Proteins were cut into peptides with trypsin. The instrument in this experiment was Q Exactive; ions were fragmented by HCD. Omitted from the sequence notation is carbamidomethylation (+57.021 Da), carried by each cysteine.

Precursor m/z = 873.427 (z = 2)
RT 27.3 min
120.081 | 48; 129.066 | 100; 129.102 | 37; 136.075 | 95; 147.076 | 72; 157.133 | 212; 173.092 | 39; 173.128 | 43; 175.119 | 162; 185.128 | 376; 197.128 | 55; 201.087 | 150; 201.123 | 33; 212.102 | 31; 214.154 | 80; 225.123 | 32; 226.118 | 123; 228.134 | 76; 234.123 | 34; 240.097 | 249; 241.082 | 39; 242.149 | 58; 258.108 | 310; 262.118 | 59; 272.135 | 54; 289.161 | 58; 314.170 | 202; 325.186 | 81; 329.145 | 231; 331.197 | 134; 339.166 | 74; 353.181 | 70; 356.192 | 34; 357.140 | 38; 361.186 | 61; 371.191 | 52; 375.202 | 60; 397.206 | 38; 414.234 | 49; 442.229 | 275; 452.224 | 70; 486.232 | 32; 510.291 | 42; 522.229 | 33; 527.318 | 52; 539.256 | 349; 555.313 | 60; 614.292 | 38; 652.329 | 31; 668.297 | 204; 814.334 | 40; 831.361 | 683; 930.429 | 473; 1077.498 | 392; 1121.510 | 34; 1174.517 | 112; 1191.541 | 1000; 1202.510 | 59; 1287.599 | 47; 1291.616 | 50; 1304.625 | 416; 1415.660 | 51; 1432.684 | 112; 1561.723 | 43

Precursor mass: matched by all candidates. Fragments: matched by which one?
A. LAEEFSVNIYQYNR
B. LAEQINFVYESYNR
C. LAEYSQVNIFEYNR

B, namely LAEQINFVYESYNR. Tally of matched b and y ions: 8 for A, 16 for B and 7 for C.

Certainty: very high
Fragment assignments: 120.08 [immonium F], 136.08 [immonium Y], 157.13 [a2], 173.09 [internal-AE-CO], 175.12 [y1], 185.13 [b2], 201.09 [internal-AE], 214.15 [internal-QI-CO], 228.13 [internal-IN], 234.12 [internal-NF-CO], 240.10 [internal-EQ-H2O], 242.15 [internal-QI], 258.11 [internal-EQ], 262.12 [internal-NF], 272.14 [y2-NH3], 289.16 [y2], 314.17 [b3], 329.15 [internal-AEQ], 353.18 [internal-EQI-H2O], 356.19 [internal-QIN], 361.19 [internal-NFV], 371.19 [internal-EQI], 375.20 [internal-INF], 414.23 [a4], 442.23 [b4], 452.22 [y3], 522.23 [y4-NH3], 527.32 [a5], 539.26 [y4], 555.31 [b5], 652.33 [b6-NH3], 668.30 [y5], 814.33 [y6-NH3], 831.36 [y6], 930.43 [y7], 1077.50 [y8], 1174.52 [y9-NH3], 1191.54 [y9], 1287.60 [y10-NH3], 1304.63 [y10], 1415.66 [y11-NH3], 1432.68 [y11], 1561.72 [y12]